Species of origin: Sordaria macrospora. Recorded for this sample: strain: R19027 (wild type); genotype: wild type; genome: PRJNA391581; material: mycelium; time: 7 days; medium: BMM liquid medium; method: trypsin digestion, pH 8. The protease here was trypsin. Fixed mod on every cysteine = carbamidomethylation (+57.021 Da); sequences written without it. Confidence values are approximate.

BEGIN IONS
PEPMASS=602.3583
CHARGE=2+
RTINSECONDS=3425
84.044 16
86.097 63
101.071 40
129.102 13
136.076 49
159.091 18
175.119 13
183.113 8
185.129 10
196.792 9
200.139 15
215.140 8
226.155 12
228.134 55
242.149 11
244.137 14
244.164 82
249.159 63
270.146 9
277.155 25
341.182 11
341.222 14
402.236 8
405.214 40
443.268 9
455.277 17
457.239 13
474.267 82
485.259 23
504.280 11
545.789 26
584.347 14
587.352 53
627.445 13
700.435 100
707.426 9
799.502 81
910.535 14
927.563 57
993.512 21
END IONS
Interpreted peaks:
  84.04 Imm-Q-NH3
  86.10 Imm-L/I
  101.07 Imm-Q
  136.08 Imm-Y
  175.12 y1
  200.14 int(QV-CO)
  228.13 int(QV)
  242.15 int(LQ)
  249.16 a2
  277.16 b2
  405.21 b3
  455.28 y8-H2O++
  457.24 y4-NH3
  474.27 y4
  504.28 b4
  587.35 y5
  700.44 y6
  799.50 y7
  910.54 b8-H2O
  927.56 y8
Peptide call: YLQVIIPTTR (99%)
Mods: none; Theoretical neutral mass: 1202.7023 Da; Matched intensity: 71%; Bonds covered: 6 of 9; From protein: Importin N-terminal domain-containing protein (SMACR_04482, A0A8S9A044); Protein positions: 817-826; Protein's organism: Sordaria macrospora; Neutral mass: 1202.702 Da; Specificity: one end was not made by the enzyme; Stretches of unproven order: Y1-L2, P7-T9